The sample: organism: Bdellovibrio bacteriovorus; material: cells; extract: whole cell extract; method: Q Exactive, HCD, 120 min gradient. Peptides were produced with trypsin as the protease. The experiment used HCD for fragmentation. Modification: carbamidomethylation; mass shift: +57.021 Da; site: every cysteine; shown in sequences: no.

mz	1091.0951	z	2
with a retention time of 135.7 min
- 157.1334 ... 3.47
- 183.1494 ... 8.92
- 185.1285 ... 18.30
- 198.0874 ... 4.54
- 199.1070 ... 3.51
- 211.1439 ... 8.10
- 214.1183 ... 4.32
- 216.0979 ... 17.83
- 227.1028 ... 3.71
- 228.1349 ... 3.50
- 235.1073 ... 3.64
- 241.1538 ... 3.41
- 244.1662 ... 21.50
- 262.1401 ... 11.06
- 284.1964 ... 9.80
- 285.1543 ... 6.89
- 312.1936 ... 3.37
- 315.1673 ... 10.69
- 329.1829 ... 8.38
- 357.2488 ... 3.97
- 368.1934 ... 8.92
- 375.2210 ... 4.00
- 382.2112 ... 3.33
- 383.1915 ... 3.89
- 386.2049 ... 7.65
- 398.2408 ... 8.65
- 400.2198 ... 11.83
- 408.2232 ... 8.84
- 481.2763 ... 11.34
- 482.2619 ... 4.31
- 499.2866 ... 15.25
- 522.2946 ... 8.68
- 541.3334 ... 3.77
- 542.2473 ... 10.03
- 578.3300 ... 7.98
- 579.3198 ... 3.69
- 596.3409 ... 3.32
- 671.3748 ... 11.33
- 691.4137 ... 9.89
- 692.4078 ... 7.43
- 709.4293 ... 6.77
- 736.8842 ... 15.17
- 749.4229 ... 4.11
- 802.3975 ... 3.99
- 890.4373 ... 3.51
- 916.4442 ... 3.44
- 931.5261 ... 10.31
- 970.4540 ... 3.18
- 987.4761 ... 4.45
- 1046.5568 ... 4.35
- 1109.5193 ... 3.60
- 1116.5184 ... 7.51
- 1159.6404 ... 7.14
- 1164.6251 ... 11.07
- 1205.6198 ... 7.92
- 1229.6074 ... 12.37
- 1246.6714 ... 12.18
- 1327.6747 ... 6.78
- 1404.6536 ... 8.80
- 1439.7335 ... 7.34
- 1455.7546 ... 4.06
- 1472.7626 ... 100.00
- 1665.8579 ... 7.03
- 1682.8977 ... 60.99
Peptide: LAVNTPIPESLDFLNAELPK, near certain
Mods: none | Molecular formula: C100H161N23O31 | Theoretical neutral mass: 2180.1729 Da | Error: +1.3 ppm | Intensity explained: 73% | Species: Bdellovibrio bacteriovorus | Measured neutral mass: 2180.176 Da | Order not fixed by the main ion series: L1-A2, P8-E9, F13-L14, N15-E17, P19-K20
Ions assigned: 1472.76: y13, 1682.90: y15, 244.17: y2, 185.13: b2, 216.10: internal-NT, 499.29: b5, 736.88: y13 2+, 1246.67: y11, 481.28: b5-H2O, 671.37: y6, 315.17: internal-VNT, 931.53: y8, 542.25: internal-PESLD, 691.41: b7-H2O, 284.20: b3, 183.15: internal-PI-CO, 398.24: b4, 211.14: internal-PI, 578.33: b6-H2O, 386.20: internal-AVNT, 692.41: b7-NH3, 1159.64: y10, 1665.86: y15-NH3, 285.15: internal-AVN, 709.43: b7, 198.09: internal-NT-H2O, 1046.56: y9, 214.12: internal-VN, 482.26: b5-NH3, 1455.75: y13-NH3, 357.25: y3, 227.10: internal-PE, 579.32: b6-NH3, 199.11: internal-TP, 228.13: internal-LN, 157.13: a2, 312.19: internal-TPI, 596.34: b6